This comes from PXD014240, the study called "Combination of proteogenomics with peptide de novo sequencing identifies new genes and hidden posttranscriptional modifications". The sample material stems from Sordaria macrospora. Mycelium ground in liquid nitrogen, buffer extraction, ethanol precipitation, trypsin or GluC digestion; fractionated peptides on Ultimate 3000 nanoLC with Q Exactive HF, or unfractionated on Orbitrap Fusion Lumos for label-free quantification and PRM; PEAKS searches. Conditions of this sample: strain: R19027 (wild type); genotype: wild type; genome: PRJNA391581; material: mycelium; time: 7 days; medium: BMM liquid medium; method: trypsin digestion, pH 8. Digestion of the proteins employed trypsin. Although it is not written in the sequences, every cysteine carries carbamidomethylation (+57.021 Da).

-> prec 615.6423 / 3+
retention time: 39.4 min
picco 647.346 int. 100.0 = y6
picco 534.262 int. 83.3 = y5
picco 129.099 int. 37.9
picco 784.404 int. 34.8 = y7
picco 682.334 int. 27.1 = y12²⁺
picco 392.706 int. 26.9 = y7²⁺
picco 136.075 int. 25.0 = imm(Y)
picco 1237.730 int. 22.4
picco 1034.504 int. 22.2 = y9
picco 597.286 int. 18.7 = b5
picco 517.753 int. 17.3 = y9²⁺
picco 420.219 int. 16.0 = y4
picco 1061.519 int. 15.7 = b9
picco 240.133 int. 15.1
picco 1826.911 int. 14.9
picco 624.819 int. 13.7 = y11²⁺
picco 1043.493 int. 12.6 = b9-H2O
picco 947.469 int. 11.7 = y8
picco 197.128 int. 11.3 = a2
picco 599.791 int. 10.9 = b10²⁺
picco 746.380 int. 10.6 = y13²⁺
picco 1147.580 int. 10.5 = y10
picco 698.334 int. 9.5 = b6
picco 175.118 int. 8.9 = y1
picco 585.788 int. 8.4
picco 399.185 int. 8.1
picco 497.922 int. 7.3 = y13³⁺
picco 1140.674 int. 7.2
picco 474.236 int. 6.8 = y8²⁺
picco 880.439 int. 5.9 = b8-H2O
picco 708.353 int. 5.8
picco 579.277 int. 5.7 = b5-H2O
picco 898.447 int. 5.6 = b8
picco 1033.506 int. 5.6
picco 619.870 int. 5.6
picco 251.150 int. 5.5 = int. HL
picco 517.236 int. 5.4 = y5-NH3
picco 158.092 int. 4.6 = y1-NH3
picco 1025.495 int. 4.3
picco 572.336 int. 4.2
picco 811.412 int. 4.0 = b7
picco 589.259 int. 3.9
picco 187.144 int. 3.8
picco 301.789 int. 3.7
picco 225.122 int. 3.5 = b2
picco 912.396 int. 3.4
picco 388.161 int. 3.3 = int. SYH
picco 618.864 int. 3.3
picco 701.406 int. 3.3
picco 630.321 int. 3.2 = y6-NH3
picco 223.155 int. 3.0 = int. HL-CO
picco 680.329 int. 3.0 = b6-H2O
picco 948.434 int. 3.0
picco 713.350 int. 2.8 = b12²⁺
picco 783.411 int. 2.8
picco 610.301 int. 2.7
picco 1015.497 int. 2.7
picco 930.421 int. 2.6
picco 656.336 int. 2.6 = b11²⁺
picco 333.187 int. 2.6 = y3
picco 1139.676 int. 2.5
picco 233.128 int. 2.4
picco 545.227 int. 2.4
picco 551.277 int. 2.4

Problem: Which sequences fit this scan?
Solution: [-17.0265]-QLEKDTISYHLNSASR
Assignment confidence: firm, 99%
Other contenders: n/a